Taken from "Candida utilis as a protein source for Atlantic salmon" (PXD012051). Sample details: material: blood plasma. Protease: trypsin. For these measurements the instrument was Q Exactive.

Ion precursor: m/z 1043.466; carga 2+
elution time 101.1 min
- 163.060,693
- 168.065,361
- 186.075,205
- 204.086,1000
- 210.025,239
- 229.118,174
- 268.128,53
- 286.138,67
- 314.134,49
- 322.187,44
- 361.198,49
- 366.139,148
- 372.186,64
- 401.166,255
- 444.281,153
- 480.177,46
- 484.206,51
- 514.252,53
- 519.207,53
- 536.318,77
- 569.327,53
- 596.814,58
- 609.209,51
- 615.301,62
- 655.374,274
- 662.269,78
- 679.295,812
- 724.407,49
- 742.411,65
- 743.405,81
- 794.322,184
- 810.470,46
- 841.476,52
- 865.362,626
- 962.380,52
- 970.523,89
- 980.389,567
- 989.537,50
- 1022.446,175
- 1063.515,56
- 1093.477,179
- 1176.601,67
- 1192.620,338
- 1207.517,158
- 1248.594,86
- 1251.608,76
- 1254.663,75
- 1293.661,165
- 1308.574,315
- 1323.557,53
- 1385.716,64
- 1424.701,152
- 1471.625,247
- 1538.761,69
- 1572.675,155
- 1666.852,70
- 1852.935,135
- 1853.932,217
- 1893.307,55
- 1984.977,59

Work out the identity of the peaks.
268.128 → b3-H2O
286.138 → b3
361.198 → y2
401.166 → b4
514.252 → b5
615.301 → b6
662.269 → y5-NH3
679.295 → y5
794.322 → y6
865.362 → y7
962.380 → y8-H2O
980.389 → y8
1093.477 → y9
1207.517 → y10
1308.574 → y11
1471.625 → y12
1572.675 → y13

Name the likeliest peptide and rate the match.
GDLDLTYTNLN(deam)ADGTC(cam)WR
Certainty: 99%

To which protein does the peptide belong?
Lipocalin (LIPO, B5XCL8), residues 67 to 84.

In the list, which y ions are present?
y2, y5, y6, y7, y8, y9, y10, y11, y12 and y13.

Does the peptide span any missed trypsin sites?
No missed sites.